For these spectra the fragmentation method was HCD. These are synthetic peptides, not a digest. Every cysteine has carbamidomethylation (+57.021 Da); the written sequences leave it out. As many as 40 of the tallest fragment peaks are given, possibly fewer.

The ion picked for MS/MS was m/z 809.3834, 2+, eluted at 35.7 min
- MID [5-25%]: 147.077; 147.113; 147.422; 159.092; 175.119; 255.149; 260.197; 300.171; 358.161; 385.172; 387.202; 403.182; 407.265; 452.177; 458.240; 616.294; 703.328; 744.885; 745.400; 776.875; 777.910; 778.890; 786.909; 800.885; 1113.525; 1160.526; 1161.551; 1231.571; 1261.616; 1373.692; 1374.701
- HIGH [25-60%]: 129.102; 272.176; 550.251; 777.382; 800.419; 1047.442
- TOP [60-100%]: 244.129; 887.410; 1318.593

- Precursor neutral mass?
  The calculation (m/z − 1.00728) × 2 returns 1616.752 Da.

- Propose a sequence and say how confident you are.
  WISALCPSSPQEDK
Chance of being right: 99%

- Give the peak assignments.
  129.102 = y1-H2O, 147.113 = y1, 159.092 = imm. W, 244.129 = y2-H2O, 272.176 = a2, 300.171 = b2, 387.202 = b3, 458.240 = b4, 616.294 = y5, 703.328 = y6, 887.410 = y8, 1047.442 = y9, 1160.526 = y10, 1231.571 = y11, 1318.593 = y12

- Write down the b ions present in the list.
  b2, b3 and b4.

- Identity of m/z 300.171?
  The peak at m/z 300.171 is the ion b2, which here means the first 2 residues (WI), charge 1+.

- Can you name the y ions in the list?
  y1, y5, y6, y8, y9, y10, y11 and y12.

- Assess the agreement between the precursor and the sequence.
  Theory gives m/z 809.3825; the error is then +1.1 ppm.